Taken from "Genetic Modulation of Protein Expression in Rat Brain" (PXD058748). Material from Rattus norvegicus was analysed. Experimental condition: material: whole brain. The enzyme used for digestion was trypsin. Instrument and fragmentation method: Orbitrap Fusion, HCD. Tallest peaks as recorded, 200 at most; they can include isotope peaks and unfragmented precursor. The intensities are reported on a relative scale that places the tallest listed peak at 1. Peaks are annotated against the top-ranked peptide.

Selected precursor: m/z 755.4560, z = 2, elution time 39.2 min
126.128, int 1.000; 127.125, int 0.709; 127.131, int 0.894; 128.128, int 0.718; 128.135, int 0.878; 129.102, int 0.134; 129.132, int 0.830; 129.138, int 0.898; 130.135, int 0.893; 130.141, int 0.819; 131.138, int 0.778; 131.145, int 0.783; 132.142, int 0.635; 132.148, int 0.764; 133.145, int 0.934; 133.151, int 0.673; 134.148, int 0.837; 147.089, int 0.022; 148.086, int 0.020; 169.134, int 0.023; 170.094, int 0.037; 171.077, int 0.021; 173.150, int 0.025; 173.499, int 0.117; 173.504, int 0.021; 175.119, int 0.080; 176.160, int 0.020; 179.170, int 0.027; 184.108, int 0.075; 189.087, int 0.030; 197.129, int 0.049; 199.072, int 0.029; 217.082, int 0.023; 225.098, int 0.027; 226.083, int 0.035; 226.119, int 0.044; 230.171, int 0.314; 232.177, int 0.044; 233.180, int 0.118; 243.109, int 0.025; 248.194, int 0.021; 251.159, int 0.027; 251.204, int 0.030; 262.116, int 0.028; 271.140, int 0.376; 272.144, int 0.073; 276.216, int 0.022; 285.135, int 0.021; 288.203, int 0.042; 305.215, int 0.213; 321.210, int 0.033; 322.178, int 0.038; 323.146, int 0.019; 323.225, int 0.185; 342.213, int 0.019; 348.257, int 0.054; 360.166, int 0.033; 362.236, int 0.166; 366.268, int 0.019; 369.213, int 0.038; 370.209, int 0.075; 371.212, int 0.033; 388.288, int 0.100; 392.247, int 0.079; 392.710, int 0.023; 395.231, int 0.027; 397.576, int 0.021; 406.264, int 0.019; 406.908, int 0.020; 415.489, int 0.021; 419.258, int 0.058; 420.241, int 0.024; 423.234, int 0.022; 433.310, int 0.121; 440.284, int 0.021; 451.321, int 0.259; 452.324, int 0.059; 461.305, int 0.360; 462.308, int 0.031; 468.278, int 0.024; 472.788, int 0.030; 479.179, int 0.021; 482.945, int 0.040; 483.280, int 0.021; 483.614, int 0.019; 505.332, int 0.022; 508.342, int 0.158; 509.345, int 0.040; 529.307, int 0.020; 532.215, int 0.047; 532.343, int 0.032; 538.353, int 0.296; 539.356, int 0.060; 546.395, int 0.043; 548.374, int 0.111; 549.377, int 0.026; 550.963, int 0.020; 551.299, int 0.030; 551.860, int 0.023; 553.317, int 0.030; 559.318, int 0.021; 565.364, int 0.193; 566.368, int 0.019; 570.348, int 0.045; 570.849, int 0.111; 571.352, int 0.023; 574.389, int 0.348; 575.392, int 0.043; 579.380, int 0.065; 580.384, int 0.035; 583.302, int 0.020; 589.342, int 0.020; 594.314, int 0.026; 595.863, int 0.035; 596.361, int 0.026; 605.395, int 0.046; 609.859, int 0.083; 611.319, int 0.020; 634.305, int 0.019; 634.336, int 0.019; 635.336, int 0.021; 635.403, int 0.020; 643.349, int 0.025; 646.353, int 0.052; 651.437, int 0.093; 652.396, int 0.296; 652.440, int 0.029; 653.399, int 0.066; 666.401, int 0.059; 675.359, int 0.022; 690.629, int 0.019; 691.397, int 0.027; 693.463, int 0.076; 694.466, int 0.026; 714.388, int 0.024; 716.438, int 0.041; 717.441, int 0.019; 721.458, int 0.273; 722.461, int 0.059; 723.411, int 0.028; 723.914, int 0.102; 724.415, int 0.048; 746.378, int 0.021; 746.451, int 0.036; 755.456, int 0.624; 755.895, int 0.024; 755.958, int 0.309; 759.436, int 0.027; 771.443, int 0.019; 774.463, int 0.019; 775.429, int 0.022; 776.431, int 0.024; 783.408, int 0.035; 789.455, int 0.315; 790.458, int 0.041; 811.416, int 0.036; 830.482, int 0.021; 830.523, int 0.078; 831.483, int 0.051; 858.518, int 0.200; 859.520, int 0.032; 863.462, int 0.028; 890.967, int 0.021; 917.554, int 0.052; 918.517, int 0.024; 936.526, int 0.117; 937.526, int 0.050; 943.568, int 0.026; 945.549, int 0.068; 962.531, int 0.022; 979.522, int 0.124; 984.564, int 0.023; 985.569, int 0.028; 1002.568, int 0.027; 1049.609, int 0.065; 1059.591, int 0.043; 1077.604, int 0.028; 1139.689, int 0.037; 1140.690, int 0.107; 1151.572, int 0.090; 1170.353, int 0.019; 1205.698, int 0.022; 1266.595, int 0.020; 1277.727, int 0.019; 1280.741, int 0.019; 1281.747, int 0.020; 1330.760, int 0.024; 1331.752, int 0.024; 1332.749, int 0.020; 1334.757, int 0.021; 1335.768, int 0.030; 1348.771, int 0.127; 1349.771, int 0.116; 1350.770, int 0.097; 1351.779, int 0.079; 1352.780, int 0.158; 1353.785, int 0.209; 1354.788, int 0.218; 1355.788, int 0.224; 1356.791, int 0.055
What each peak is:
- reporter, 126.128
- reporter, 127.125
- reporter, 127.131
- reporter, 128.128
- reporter, 128.135
- reporter, 129.132
- reporter, 129.138
- reporter, 130.135
- reporter, 130.141
- reporter, 131.138
- reporter, 131.145
- reporter, 132.142
- reporter, 132.148
- reporter, 133.145
- reporter, 133.151
- reporter, 134.148
- cleaved tag, 305.215
- b1, 362.236
- y5++, 395.231
- a2, 433.310
- y1, 451.321
- y1 isotope, 452.324
- b2, 461.305
- b2 isotope, 462.308
- y2, 508.342
- y2 isotope, 509.345
- a3, 546.395
- y3, 565.364
- y3 isotope, 566.368
- b3, 574.389
- b3 isotope, 575.392
- y4, 652.396
- y4 isotope, 653.399
- a4, 693.463
- a4 isotope, 694.466
- b4, 721.458
- b4 isotope, 722.461
- precursor-H2O++, 746.451
- precursor++, 755.456
- precursor++ isotope, 755.958
- y5-H2O, 771.443
- y5, 789.455
- y5 isotope, 790.458
- a5, 830.523
- b5, 858.518
- b5 isotope, 859.520
- a6, 917.554
- y6-H2O, 918.517
- y6, 936.526
- y6 isotope, 937.526
- b6, 945.549
- b7-H2O, 984.564
- b7-H2O isotope, 985.569
- b7, 1002.568
- y7, 1049.609
- b8, 1059.591
Candidates, best first:
#1 [+304.2071]-GVLFHSGGK[+304.2071] (0.99)
Modified residues: a TMTpro tag on the N-terminus and a TMTpro tag on K9; Calculated mass: 1508.8960 Da; Precursor error: +0.9 ppm; Share of listed intensity explained: 71%; Bond coverage: 8 of 8; Protein: Platelet-activating factor acetylhydrolase IB subunit alpha (Pafah1b1, P63004); Position in protein: 343-351; Protein's organism: Rattus norvegicus; Precursor neutral mass: 1508.897 Da